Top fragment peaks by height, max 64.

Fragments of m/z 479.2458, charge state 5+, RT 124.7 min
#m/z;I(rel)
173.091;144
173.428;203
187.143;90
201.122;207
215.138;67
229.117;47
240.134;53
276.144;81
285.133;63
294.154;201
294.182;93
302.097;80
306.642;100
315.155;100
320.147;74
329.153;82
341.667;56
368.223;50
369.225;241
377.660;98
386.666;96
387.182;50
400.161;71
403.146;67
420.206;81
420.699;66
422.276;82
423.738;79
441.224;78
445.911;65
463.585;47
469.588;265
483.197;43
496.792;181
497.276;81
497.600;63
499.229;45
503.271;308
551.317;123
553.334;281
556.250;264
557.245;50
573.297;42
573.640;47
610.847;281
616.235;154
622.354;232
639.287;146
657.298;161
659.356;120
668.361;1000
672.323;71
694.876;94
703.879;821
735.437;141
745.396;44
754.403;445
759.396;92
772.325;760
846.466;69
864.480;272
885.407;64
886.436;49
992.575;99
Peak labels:
  294.182 y2
  422.276 y3
  551.317 y4
  622.354 y5
  735.437 y6
  368.223 y6(2+)
  864.480 y7
  992.575 y8
  496.792 y8(2+)
  553.334 y9(2+)
  369.225 y9(3+)
  610.847 y10(2+)
  668.361 y11(2+)
  445.911 y11(3+)
  703.879 y12(2+)
  469.588 y12(3+)
  754.403 y13(2+)
  503.271 y13(3+)
  294.154 b3
  441.224 b4
  556.250 b5
  657.298 b6
  329.153 b6(2+)
  772.325 b7
  386.666 b7(2+)
  885.407 b8
  846.466 y7-18
  423.738 y7-18(2+)
  659.356 y11-18(2+)
  694.876 y12-18(2+)
  745.396 y13-18(2+)
  276.144 b3-18
  639.287 b6-18
  320.147 b6-18(2+)
  377.660 b7-18(2+)
  173.091 int(TA)
  187.143 int(LT-28)
  201.122 int(DL-28)
  215.138 int(LT)
  229.117 int(DL)
  285.133 int(HF)
  302.097 int(ADD)
  400.161 int(HFD)
  403.146 int(TADD)
  499.229 int(VHFD)
Call: GVHFDTDLTADDLKELAEKFK (99%)
Chemical formula: C107H166N26O36
Precursor error: -1.3 ppm
Share of listed intensity explained: 85%
Cleavages seen: 17 of 20
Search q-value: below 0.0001
From protein: PEP/pyruvate-binding domain-containing protein (WMQ36_27555, A0ABV1DEB4)
Taxon: Enterocloster hominis

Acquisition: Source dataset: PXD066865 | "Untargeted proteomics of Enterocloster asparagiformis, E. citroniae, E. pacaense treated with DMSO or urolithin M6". Experimental condition: material: cell lysate; treatment: vehicle (DMSO); time: 4 h. The protein sample was treated with trypsin for digestion. The instrument in this experiment was Orbitrap Fusion.